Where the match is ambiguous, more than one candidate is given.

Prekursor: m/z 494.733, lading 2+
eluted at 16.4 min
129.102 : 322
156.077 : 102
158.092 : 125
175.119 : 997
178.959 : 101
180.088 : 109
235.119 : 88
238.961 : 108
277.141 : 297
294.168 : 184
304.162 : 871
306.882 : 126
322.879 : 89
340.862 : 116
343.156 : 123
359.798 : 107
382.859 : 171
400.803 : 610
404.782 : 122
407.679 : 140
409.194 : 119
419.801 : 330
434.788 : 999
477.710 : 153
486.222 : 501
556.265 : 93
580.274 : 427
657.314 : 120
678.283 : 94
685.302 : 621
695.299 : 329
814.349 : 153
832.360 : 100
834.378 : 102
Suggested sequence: HRDFEER
Est. probability: 99%
Chemical formula: C41H61N15O14 | Calculated mass: 987.4522 Da | Share of listed intensity explained: 58% | Backbone bonds with an ion: 5 of 6 | Residues whose order the peaks leave open: H1-R2
Ions assigned:
| m/z | ion |
|---|---|
| 158.092 | y(1)-NH3 |
| 175.119 | y(1) |
| 277.141 | b(2)-NH3 |
| 294.168 | b(2) |
| 304.162 | y(2) |
| 343.156 | b(5)^2+ |
| 407.679 | b(6)^2+ |
| 409.194 | b(3) |
| 486.222 | p-NH3^2+ |
| 556.265 | b(4) |
| 580.274 | y(4) |
| 657.314 | a(5) |
| 685.302 | b(5) |
| 695.299 | y(5) |
| 814.349 | b(6) |
| 834.378 | y(6)-NH3 |

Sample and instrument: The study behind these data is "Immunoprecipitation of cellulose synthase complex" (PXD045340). The sample was sourced from Arabidopsis thaliana. Conditions of this sample: material: seedlings; genotype: expressing LTi6b-GFP; treatment: control bait LTi6b-GFP; time: 10 days old; extract: GFP-Trap immunoprecipitation, on-bead trypsin digest. The proteins had been digested by trypsin. The measurements used Q Exactive as the mass spectrometer and HCD for fragmentation.